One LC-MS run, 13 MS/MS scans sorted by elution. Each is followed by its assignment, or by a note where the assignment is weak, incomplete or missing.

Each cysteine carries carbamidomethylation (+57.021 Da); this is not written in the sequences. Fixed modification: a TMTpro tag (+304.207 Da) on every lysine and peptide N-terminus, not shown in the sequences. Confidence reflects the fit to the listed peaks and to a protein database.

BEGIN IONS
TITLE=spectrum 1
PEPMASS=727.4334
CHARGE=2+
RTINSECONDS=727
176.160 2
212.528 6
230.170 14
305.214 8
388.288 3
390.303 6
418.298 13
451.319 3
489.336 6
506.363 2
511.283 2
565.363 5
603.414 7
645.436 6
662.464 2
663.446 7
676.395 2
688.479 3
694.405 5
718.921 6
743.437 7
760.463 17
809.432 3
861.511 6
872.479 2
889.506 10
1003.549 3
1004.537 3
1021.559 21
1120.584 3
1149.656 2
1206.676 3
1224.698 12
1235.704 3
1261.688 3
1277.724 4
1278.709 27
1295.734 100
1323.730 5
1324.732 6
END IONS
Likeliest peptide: IARDEGGK
Chance of being right: 0.98
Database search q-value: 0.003; Stretches of unproven order: none
Peak assignments: 451.319 is y1 | 565.363 is y3 | 694.405 is y4 | 809.432 is y5 | 418.298 is b1 | 489.336 is b2 | 645.436 is b3 | 760.463 is b4 | 889.506 is b5 | 1003.549 is b7 | 676.395 is y4-H2O | 743.437 is b4-NH3 | 872.479 is b5-NH3 | 390.303 is a1 | 861.511 is a5 | 718.921 is parent-NH3++ | 305.214 is whole tag

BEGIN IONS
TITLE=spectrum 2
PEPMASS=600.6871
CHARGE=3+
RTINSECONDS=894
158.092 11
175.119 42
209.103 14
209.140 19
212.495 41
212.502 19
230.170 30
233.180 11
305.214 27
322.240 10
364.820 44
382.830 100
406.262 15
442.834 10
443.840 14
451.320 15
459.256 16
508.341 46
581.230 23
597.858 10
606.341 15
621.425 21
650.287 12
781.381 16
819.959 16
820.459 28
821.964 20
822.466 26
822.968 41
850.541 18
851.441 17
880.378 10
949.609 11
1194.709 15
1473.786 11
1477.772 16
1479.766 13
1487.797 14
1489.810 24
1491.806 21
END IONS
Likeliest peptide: TAESSAVAATKR
Chance of being right: 0.90
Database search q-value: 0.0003; Stretches of unproven order: A2-E3, S4-A6, A8-K11
Peak assignments: 175.119 is y1 | 850.541 is y5 | 949.609 is y6 | 1194.709 is y9 | 597.858 is y9++ | 406.262 is b1 | 606.341 is b3 | 851.441 is b6 | 158.092 is y1-NH3 | 305.214 is whole tag

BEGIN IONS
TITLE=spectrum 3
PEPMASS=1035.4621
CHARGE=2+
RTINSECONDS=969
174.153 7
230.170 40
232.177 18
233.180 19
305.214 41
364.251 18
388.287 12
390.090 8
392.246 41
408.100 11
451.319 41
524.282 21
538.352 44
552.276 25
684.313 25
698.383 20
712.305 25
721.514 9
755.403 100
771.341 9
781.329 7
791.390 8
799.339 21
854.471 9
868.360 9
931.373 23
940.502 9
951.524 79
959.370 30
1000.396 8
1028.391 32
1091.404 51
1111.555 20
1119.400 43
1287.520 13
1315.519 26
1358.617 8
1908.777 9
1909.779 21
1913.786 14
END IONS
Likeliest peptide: SCCSCCPVGCSK
Chance of being right: 0.99
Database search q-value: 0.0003; Stretches of unproven order: none
Peak assignments: 451.319 is y1 | 538.352 is y2 | 698.383 is y3 | 755.403 is y4 | 854.471 is y5 | 951.524 is y6 | 1111.555 is y7 | 1358.617 is y9 | 392.246 is b1 | 552.276 is b2 | 712.305 is b3 | 799.339 is b4 | 959.370 is b5 | 1119.400 is b6 | 1315.519 is b8 | 781.329 is b4-H2O | 364.251 is a1 | 524.282 is a2 | 684.313 is a3 | 771.341 is a4 | 931.373 is a5 | 1091.404 is a6 | 1287.520 is a8 | 390.090 is CCS-H2O internal | 408.100 is CCS internal | 305.214 is whole tag

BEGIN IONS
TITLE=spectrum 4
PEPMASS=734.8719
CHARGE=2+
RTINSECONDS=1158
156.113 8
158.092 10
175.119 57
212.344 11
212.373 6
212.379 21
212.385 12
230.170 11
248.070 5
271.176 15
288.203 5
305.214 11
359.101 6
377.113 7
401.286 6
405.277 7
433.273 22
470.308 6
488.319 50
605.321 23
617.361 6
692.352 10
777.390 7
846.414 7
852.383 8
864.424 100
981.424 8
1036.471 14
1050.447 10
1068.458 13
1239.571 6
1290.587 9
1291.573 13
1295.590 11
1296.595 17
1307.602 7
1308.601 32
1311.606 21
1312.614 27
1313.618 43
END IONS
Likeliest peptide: QGDSCESIIR
Chance of being right: 0.99
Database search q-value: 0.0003; Stretches of unproven order: G2-D3
Peak assignments: 175.119 is y1 | 288.203 is y2 | 401.286 is y3 | 488.319 is y4 | 617.361 is y5 | 777.390 is y6 | 864.424 is y7 | 1036.471 is y9 | 433.273 is b1 | 605.321 is b3 | 692.352 is b4 | 852.383 is b5 | 981.424 is b6 | 1068.458 is b7 | 158.092 is y1-NH3 | 271.176 is y2-NH3 | 470.308 is y4-H2O | 846.414 is y7-H2O | 1050.447 is b7-H2O | 405.277 is a1 | 248.070 is SC internal | 359.101 is SCE-H2O internal | 377.113 is SCE internal | 305.214 is whole tag

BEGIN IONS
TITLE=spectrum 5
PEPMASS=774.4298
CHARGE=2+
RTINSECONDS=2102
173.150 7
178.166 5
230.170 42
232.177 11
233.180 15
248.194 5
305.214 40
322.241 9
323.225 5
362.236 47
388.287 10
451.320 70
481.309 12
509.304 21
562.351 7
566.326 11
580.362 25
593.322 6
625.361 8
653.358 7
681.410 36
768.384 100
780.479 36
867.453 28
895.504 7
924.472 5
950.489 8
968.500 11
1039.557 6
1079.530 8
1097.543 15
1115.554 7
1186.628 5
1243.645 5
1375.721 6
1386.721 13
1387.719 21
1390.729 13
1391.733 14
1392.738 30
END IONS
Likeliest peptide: GFGSDVTEK
Chance of being right: 0.99
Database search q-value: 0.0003; Stretches of unproven order: none
Peak assignments: 451.320 is y1 | 580.362 is y2 | 681.410 is y3 | 780.479 is y4 | 895.504 is y5 | 1039.557 is y7 | 1186.628 is y8 | 362.236 is b1 | 509.304 is b2 | 566.326 is b3 | 653.358 is b4 | 768.384 is b5 | 867.453 is b6 | 968.500 is b7 | 1097.543 is b8 | 562.351 is y2-H2O | 950.489 is b7-H2O | 1079.530 is b8-H2O | 481.309 is a2 | 625.361 is a4 | 305.214 is whole tag

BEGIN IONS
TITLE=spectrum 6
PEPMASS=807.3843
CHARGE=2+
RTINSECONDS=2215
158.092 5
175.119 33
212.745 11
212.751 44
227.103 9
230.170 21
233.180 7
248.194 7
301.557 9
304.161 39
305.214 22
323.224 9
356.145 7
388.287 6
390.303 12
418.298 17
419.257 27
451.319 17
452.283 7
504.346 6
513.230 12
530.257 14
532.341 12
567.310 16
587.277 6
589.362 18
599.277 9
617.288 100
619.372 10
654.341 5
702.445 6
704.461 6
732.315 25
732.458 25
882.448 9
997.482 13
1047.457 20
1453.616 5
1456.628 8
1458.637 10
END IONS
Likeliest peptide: FDSLDDSPEER
Chance of being right: 0.99
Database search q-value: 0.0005; Stretches of unproven order: L4-D5, P8-E9
Peak assignments: 175.119 is y1 | 304.161 is y2 | 530.257 is y4 | 617.288 is y5 | 732.315 is y6 | 1047.457 is y9 | 452.283 is b1 | 567.310 is b2 | 654.341 is b3 | 882.448 is b5 | 997.482 is b6 | 158.092 is y1-NH3 | 513.230 is y4-NH3 | 599.277 is y5-H2O | 227.103 is PE internal | 356.145 is PEE internal | 305.214 is whole tag

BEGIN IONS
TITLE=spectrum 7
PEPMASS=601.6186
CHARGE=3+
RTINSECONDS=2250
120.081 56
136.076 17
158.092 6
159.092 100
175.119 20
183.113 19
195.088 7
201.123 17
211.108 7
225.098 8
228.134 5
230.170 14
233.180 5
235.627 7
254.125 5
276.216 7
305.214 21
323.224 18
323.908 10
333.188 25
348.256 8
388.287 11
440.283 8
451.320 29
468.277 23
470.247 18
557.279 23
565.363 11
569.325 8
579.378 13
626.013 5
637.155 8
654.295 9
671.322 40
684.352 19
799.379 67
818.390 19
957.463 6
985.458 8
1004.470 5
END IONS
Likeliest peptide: YTDDWFNSHGTR
Chance of being right: 0.99
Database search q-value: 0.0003; Stretches of unproven order: G10-T11
Peak assignments: 175.119 is y1 | 333.188 is y3 | 470.247 is y4 | 235.627 is y4++ | 557.279 is y5 | 671.322 is y6 | 818.390 is y7 | 1004.470 is y8 | 468.277 is b1 | 569.325 is b2 | 684.352 is b3 | 799.379 is b4 | 985.458 is b5 | 158.092 is y1-NH3 | 654.295 is y6-NH3 | 440.283 is a1 | 957.463 is a5 | 195.088 is HG internal | 225.098 is SH internal | 120.081 is imm. F | 136.076 is imm. Y | 159.092 is imm. W | 305.214 is whole tag

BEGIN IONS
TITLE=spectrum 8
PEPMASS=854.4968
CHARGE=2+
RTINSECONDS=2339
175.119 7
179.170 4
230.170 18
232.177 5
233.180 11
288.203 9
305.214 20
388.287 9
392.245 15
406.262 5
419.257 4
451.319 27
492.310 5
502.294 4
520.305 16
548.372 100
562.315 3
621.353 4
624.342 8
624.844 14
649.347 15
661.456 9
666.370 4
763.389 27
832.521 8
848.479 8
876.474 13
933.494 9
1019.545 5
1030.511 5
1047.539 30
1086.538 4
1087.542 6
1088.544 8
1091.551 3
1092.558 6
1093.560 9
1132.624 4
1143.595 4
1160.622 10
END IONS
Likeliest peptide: SQENLGNLPK
Chance of being right: 0.99
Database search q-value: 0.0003; Stretches of unproven order: none
Peak assignments: 451.319 is y1 | 548.372 is y2 | 661.456 is y3 | 832.521 is y5 | 392.245 is b1 | 520.305 is b2 | 649.347 is b3 | 763.389 is b4 | 876.474 is b5 | 933.494 is b6 | 1047.539 is b7 | 1160.622 is b8 | 502.294 is b2-H2O | 1030.511 is b7-NH3 | 1143.595 is b8-NH3 | 492.310 is a2 | 621.353 is a3 | 848.479 is a5 | 1019.545 is a7 | 1132.624 is a8 | 305.214 is whole tag

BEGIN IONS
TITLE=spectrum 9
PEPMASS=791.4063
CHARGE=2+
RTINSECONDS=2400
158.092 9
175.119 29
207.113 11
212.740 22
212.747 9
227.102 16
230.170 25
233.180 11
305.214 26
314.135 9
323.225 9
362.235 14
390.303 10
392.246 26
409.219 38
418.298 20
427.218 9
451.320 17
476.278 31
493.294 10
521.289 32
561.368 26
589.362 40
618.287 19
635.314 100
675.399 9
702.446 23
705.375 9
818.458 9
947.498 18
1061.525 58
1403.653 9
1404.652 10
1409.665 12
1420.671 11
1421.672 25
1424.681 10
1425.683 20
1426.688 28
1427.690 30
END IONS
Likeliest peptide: SEPSLEPESFR
Chance of being right: 0.99
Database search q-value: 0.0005; Stretches of unproven order: P3-S4, P7-E8, S9-F10
Peak assignments: 175.119 is y1 | 409.219 is y3 | 635.314 is y5 | 1061.525 is y9 | 392.246 is b1 | 521.289 is b2 | 705.375 is b4 | 818.458 is b5 | 947.498 is b6 | 158.092 is y1-NH3 | 618.287 is y5-NH3 | 493.294 is a2 | 227.102 is EP internal | 314.135 is EPS internal | 427.218 is EPSL internal | 305.214 is whole tag

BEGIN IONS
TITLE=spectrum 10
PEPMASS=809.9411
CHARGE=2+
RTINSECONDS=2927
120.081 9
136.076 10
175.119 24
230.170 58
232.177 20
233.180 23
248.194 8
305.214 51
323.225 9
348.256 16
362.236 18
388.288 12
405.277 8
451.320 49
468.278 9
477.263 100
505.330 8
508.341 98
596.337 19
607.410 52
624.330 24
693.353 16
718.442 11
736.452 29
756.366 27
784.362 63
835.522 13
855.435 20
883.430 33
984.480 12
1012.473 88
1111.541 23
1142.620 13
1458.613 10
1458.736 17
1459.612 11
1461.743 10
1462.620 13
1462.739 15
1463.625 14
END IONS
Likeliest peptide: GDFCVEVGK
Chance of being right: 0.99
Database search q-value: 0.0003; Stretches of unproven order: none
Peak assignments: 451.320 is y1 | 508.341 is y2 | 607.410 is y3 | 736.452 is y4 | 835.522 is y5 | 1142.620 is y7 | 362.236 is b1 | 477.263 is b2 | 624.330 is b3 | 784.362 is b4 | 883.430 is b5 | 1012.473 is b6 | 1111.541 is b7 | 718.442 is y4-H2O | 596.337 is a3 | 756.366 is a4 | 855.435 is a5 | 984.480 is a6 | 120.081 is imm. F | 305.214 is whole tag

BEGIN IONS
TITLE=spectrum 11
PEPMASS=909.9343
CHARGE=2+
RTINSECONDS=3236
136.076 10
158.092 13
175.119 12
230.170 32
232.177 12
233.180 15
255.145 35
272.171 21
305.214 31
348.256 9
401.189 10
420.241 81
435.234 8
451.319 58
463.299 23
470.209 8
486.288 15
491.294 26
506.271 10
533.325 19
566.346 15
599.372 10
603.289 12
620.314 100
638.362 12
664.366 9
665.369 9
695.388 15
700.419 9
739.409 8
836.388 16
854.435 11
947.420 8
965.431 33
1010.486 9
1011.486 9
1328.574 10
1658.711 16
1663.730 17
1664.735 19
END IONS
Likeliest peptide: WFTDETDNAYPR
Chance of being right: 0.99
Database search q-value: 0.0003; Stretches of unproven order: T6-D7
Peak assignments: 175.119 is y1 | 272.171 is y2 | 435.234 is y3 | 506.271 is y4 | 620.314 is y5 | 836.388 is y7 | 965.431 is y8 | 1328.574 is y11 | 491.294 is b1 | 638.362 is b2 | 739.409 is b3 | 854.435 is b4 | 158.092 is y1-NH3 | 255.145 is y2-NH3 | 603.289 is y5-NH3 | 947.420 is y8-H2O | 463.299 is a1 | 136.076 is imm. Y | 305.214 is whole tag

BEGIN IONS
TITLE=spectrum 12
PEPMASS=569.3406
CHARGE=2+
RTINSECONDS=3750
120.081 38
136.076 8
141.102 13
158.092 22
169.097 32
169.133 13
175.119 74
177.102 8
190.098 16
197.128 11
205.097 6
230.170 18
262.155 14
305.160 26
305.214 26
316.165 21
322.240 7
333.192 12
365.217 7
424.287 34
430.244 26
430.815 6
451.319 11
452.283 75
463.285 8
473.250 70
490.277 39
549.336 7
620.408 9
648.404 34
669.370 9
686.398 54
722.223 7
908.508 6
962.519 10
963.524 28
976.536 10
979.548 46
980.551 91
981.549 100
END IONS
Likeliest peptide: FPVPAFR
Chance of being right: 0.80
Peak assignments: 175.119 is y1 | 490.277 is y4 | 686.398 is y6 | 452.283 is b1 | 549.336 is b2 | 648.404 is b3 | 158.092 is y1-NH3 | 305.160 is y2-NH3 | 473.250 is y4-NH3 | 669.370 is y6-NH3 | 424.287 is a1 | 620.408 is a3 | 141.102 is PA-CO internal | 169.097 is PA internal | 169.133 is PV-CO internal | 197.128 is PV internal | 316.165 is PAF internal | 365.217 is PVPA internal | 120.081 is imm. F | 305.214 is whole tag

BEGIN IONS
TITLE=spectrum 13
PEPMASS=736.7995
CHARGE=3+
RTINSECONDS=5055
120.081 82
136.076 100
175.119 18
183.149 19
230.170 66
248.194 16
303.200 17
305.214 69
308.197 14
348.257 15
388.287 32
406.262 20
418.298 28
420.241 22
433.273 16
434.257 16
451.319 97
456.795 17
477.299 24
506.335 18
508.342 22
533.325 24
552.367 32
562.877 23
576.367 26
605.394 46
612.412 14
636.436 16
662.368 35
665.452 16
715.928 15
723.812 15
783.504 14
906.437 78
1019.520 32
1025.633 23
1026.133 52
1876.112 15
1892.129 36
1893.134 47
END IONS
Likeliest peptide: TAVLTLIREEIITK
Chance of being right: 0.99
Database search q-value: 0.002; Stretches of unproven order: L4-E10
Peak assignments: 451.319 is y1 | 552.367 is y2 | 665.452 is y3 | 406.262 is b1 | 477.299 is b2 | 576.367 is b3 | 715.928 is b10++ | 305.214 is whole tag

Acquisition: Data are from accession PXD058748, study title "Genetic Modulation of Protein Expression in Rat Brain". The biological source of the sample is Rattus norvegicus. Sample conditions: material: whole brain. The protease used was trypsin. Precursors were fragmented using HCD; instrument: Orbitrap Fusion.